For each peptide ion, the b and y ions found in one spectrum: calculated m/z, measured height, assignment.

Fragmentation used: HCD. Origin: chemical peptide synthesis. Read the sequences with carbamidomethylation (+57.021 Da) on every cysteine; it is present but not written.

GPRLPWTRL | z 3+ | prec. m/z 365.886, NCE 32
132.102(1) y1;
155.081(6) b2;
156.095(8) b3^2;
212.637(2) b4^2;
261.163(18) b5^2;
288.203(8) y2;
311.183(85) b3;
336.695(5) y5^2;
354.203(2) b6^2;
389.251(100) y3;
424.267(54) b4;
471.288(11) y7^2;
519.814(5) y8^2;
521.319(3) b5;
575.330(75) y4;
672.383(19) y5;
785.467(1) y6

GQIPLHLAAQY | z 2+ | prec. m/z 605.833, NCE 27
182.081(21) y1;
186.087(100) b2;
299.171(17) b3;
310.140(7) y2;
381.177(1) y3;
451.266(4) b9^2;
456.751(2) y8^2;
513.293(2) y9^2;
515.296(3) b10^2;
646.367(2) b6;
702.357(4) y6;
759.451(4) b7;
815.441(2) y7;
830.488(13) b8;
901.525(23) b9;
912.494(64) y8;
1025.578(12) y9;
1029.584(18) b10

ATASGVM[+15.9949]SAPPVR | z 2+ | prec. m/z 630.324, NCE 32
173.092(17) b2;
175.119(9) y1;
244.129(6) b3;
274.187(2) y2;
331.161(5) b4;
371.240(8) y3;
387.202(7) y7^2;
388.183(3) b5;
436.737(2) y8^2;
465.247(1) y9^2;
468.293(100) y4;
487.251(3) b6;
508.763(3) y10^2;
539.330(17) y5;
544.282(3) y11^2;
626.362(41) y6;
721.319(1) b8;
773.397(42) y7;
872.466(8) y8;
929.487(24) y9;
1016.519(19) y10;
1087.556(12) y11

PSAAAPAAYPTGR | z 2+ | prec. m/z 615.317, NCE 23
185.092(7) b2;
256.129(8) b3;
327.166(18) b4;
368.193(1) y7^2;
398.203(45) b5;
416.719(4) y8^2;
430.241(6) y4;
495.256(1) b6;
523.275(1) y11^2;
566.293(1) b7;
593.304(8) y5;
637.330(5) b8;
664.341(3) y6;
735.378(1) y7;
800.394(6) b9;
832.431(100) y8;
903.468(17) y9;
974.505(5) y10;
1045.542(6) y11;
1132.575(4) y12

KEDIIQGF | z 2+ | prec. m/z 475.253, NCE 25
166.086(80) y1;
223.108(100) y2;
258.145(6) b2;
300.174(6) b5^2;
351.166(22) y3;
364.203(9) b6^2;
373.172(7) b3;
392.714(7) b7^2;
464.250(6) y4;
486.256(43) b4;
599.340(79) b5;
692.361(3) y6;
727.398(66) b6;
784.420(36) b7

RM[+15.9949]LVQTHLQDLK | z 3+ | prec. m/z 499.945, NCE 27
147.113(12) y1;
260.197(54) y2;
377.216(4) y6^2;
427.740(6) y7^2;
441.734(10) b7^2;
498.276(10) b8^2;
503.282(2) y4;
516.296(4) b4;
562.306(6) b9^2;
616.366(8) y5;
619.819(100) b10^2;
644.355(4) b5;
676.361(6) b11^2;
745.403(4) b6;
753.425(4) y6;
854.473(2) y7

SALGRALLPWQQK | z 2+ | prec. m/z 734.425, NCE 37
147.113(16) y1;
159.076(4) b2;
272.160(3) b3;
275.171(10) y2;
403.230(6) y3;
440.274(8) b9^2;
485.283(9) b5;
556.320(7) b6;
589.309(5) y4;
597.343(1) b11^2;
669.404(23) b7;
686.362(25) y5;
782.488(100) b8;
799.446(3) y6;
879.541(4) b9;
1065.620(30) b10;
1193.679(20) b11;
1196.690(3) y10;
1321.738(4) b12

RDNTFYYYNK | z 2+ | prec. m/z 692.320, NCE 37
147.113(32) y1;
261.156(44) y2;
272.135(12) b2;
317.651(3) b5^2;
386.178(5) b3;
399.182(2) b6^2;
424.219(15) y3;
487.226(24) b4;
587.282(6) y4;
634.294(61) b5;
750.346(1) y5;
797.358(100) b6;
897.414(2) y6;
960.421(67) b7;
1123.484(14) b8;
1237.527(9) b9

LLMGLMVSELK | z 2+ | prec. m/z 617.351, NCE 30
147.113(4) y1;
227.175(51) b2;
260.197(5) y2;
358.216(2) b3;
389.239(2) y3;
415.237(6) b4;
476.271(16) y4;
504.267(6) y9^2;
528.321(2) b5;
575.340(14) y5;
706.380(26) y6;
819.464(10) y7;
876.486(58) y8;
1007.526(100) y9;
1120.610(11) y10

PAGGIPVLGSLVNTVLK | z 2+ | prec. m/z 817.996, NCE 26
169.097(4) b2;
226.119(4) b3;
260.197(3) y2;
283.140(27) b4;
396.224(80) b5;
493.277(2) b6;
574.356(3) y5;
592.345(5) b7;
620.387(10) y12^2;
673.424(2) y6;
705.429(7) b8;
762.451(1) b9;
873.540(2) y8;
930.562(14) y9;
962.567(2) b11;
1043.646(8) y10;
1142.714(2) y11;
1239.767(100) y12;
1466.894(2) y15

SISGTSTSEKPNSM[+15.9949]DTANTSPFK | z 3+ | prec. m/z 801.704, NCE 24
201.123(41) b2;
288.155(11) b3;
345.177(4) b4;
391.234(7) y3;
446.225(5) b5;
478.266(3) y4;
533.257(2) b6;
579.314(1) y5;
607.772(1) y11^2;
693.357(4) y6;
713.319(8) y13^2;
764.394(4) y7;
777.367(8) y14^2;
841.888(9) y15^2;
865.441(4) y8;
885.404(23) y16^2;
935.928(27) y17^2;
979.444(44) y18^2;
1029.968(13) y19^2;
1058.479(27) y20^2;
1101.995(100) y21^2;
1425.631(6) y13

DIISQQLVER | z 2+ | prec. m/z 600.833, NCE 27
175.119(10) y1;
229.118(93) b2;
304.162(20) y2;
342.202(24) b3;
386.719(8) y6^2;
403.230(21) y3;
429.234(7) b4;
430.235(9) y7^2;
486.777(33) y8^2;
516.314(18) y4;
557.293(1) b5;
644.373(24) y5;
685.352(3) b6;
772.431(21) y6;
798.436(2) b7;
859.463(100) y7;
972.547(40) y8

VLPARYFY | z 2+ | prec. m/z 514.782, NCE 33
182.081(11) y1;
213.160(10) b2;
329.150(2) y2;
408.706(49) y6^2;
648.314(5) y4;
719.351(21) y5;
816.404(100) y6;
929.488(2) y7